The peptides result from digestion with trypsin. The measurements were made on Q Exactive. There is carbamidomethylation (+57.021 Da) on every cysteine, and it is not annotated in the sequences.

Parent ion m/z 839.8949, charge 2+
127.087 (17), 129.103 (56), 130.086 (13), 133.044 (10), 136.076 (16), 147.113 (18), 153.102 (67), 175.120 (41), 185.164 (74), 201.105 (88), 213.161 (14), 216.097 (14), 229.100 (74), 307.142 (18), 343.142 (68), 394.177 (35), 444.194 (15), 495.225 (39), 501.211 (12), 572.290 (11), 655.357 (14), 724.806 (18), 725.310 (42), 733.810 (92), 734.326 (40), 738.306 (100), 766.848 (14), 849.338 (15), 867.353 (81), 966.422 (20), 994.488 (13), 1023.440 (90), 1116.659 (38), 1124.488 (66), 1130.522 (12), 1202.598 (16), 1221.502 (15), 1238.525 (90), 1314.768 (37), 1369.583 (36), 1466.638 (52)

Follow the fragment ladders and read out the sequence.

In neutral form, the 2+ precursor at m/z 839.8949 has a mass of 1677.775 Da.

y series, C-terminal end first, starting from the mass of water plus a proton (19.018):
y1 147.113: +128.095 = K
y2 307.142: +160.029 = C(+57.02)
y3 394.177: +87.035 = S
y4 495.225: +101.048 = T
y? 738.306: +243.081 = a gap that could be D + Q, or E + N, or G + W
y? 867.353: +129.047 = E
y? 966.422: +99.069 = V
y? 1023.440: +57.018 = G
y? 1124.488: +101.048 = T
y? 1238.525: +114.037 = N
y? 1369.583: +131.058 = M
y? 1466.638: +97.055 = P
Delta mass, final y ion to intact peptide (MH+): 212.14 = a gap that could be L/I + V

These singly charged ions give only part of the sequence: <212.14>PMNTGVE<243.081>TSCK.

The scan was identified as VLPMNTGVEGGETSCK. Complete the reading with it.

212.14: VL, 212.152 by calculation
243.081: GGE, 243.086 by calculation
Its calculated mass is 1677.770 Da, and the precursor gives 1677.775.

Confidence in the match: very strong
Peak identities: 129.103 (y1-H2O), 130.086 (y1-NH3), 133.044 (immonium C(cam)), 147.113 (y1), 185.164 (a2), 201.105 (internal-PM-CO), 213.161 (b2), 216.097 (internal-NT), 229.100 (internal-PM), 307.142 (y2), 343.142 (internal-PMN), 394.177 (y3), 444.194 (internal-PMNT), 495.225 (y4), 501.211 (internal-PMNTG), 724.806 (y14-H2O++), 725.310 (y14-NH3++), 733.810 (y14++), 738.306 (y7), 849.338 (y8-H2O), 867.353 (y8), 966.422 (y9), 1023.440 (y10), 1124.488 (y11), 1221.502 (y12-NH3), 1238.525 (y12), 1369.583 (y13), 1466.638 (y14)